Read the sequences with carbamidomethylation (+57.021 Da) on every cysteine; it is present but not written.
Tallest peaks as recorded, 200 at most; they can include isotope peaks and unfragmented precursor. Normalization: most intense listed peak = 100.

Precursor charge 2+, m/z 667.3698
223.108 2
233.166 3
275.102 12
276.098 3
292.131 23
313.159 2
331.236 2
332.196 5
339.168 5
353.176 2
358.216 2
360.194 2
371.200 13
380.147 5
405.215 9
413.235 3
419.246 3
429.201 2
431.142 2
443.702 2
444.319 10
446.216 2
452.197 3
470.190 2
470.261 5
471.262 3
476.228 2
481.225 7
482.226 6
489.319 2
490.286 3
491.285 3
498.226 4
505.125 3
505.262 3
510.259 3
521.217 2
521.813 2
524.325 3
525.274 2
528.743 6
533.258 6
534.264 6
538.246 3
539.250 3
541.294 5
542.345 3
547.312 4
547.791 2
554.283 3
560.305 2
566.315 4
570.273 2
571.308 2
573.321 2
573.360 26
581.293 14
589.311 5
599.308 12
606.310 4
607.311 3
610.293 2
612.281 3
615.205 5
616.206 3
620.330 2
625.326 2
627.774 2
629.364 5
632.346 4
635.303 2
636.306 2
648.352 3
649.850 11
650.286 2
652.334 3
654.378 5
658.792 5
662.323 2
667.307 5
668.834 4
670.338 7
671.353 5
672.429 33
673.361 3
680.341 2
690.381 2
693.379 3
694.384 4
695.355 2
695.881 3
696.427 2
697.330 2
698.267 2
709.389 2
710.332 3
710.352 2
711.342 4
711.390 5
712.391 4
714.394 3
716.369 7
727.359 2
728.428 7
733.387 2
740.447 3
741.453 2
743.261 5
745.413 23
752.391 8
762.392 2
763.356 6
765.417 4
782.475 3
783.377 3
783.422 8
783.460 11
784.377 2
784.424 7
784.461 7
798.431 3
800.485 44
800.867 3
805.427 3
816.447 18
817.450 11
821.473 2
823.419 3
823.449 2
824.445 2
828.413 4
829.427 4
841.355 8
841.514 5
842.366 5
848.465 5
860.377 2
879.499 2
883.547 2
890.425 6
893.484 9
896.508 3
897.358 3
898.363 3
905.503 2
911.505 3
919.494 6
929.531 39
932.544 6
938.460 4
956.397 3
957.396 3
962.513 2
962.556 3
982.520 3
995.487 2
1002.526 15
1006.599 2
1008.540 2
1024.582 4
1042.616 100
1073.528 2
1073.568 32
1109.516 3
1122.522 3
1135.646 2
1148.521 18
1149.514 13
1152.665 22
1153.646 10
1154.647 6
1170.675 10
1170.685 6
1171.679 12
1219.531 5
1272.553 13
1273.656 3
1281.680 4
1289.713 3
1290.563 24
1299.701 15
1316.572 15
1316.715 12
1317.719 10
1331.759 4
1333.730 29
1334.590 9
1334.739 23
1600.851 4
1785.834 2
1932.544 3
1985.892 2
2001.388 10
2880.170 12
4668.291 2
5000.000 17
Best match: YQLEQVEIALK (0.70); alternatively YQLEQVELALK (0.30)
I/L variants: identical fragment masses.
Precursor neutral mass: 1332.725 Da
Peak labels for the first candidate: 331.236: y3 +ALK | 444.319: y4 +I | 573.360: y5 +E | 672.429: y6 +V | 800.485: y7 +Q | 929.531: y8 +E | 1042.616: y9 +L | 521.813: y9(2+) | 1170.675: y10 +Q | 292.131: b2 +YQ | 405.215: b3 +L | 662.323: b5 +EQ | 890.425: b7 +VE | 782.475: y7-18 | 783.460: y7-17 | 1152.665: y10-18 | 1153.646: y10-17 | 275.102: b2-17 | 1333.730: prec | 470.261: internal-LEQV | 471.262: internal-LEQV iso1 | 784.461: y7-17 iso1 | 1154.647: y10-17 iso1 | 1171.679: y10 iso1 | 1334.739: prec iso1

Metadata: Source organism: Adineta vaga. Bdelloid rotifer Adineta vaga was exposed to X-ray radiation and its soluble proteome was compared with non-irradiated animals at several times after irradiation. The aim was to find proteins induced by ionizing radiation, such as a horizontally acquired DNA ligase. Enzyme used for proteolysis: trypsin. The experiment used timsTOF Pro as its mass spectrometer.